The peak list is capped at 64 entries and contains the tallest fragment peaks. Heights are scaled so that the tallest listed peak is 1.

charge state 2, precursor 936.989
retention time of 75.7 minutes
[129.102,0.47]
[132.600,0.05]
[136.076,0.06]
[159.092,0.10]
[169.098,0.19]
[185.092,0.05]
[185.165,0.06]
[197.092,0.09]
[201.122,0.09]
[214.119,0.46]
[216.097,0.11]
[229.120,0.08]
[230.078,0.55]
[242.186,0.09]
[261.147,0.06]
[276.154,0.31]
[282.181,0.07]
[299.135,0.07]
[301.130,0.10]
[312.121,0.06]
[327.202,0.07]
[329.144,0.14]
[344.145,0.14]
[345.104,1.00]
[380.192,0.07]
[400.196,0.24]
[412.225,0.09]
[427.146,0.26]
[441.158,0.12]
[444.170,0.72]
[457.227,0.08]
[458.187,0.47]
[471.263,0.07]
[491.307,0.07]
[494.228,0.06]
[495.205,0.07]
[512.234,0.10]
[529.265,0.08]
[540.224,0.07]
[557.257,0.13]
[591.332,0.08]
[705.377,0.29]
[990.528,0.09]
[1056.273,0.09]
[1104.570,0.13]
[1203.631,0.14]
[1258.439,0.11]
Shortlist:
1. VNDDIIVNWVNTTLKE	very strong
PTMs: none | Molecular formula: C83H133N21O28 | Monoisotopic mass: 1871.9629 Da | Backbone bonds with an ion: 10 of 15 | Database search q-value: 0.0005 | Observed mass: 1871.963 Da | Specificity: one end was not made by the enzyme
Fragment matches:
[129.102,0.47] unassigned
[132.600,0.05] unassigned
[136.076,0.06] unassigned
[159.092,0.10] W immonium
[169.098,0.19] unassigned
[185.092,0.05] unassigned
[185.165,0.06] unassigned
[197.092,0.09] b2-NH3
[201.122,0.09] unassigned
[214.119,0.46] b2
[216.097,0.11] unassigned
[229.120,0.08] unassigned
[230.078,0.55] unassigned
[242.186,0.09] unassigned
[261.147,0.06] unassigned
[276.154,0.31] y2
[282.181,0.07] unassigned
[299.135,0.07] unassigned
[301.130,0.10] unassigned
[312.121,0.06] b3-NH3
[327.202,0.07] int(IVN)
[329.144,0.14] b3
[344.145,0.14] int(DDI)
[345.104,1.00] int(NDD)
[380.192,0.07] unassigned
[400.196,0.24] int(VNW)
[412.225,0.09] unassigned
[427.146,0.26] b4-NH3
[441.158,0.12] unassigned
[444.170,0.72] b4
[457.227,0.08] int(DDII)
[458.187,0.47] int(NDDI)
[471.263,0.07] unassigned
[491.307,0.07] unassigned
[494.228,0.06] unassigned
[495.205,0.07] unassigned
[512.234,0.10] unassigned
[529.265,0.08] unassigned
[540.224,0.07] b5-NH3
[557.257,0.13] b5
[591.332,0.08] y5
[705.377,0.29] y6
[990.528,0.09] y8
[1056.273,0.09] unassigned
[1104.570,0.13] y9
[1203.631,0.14] y10
[1258.439,0.11] unassigned

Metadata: Species sampled: Mus musculus. The proteins had been digested by trypsin. MS instrument: Q Exactive HF.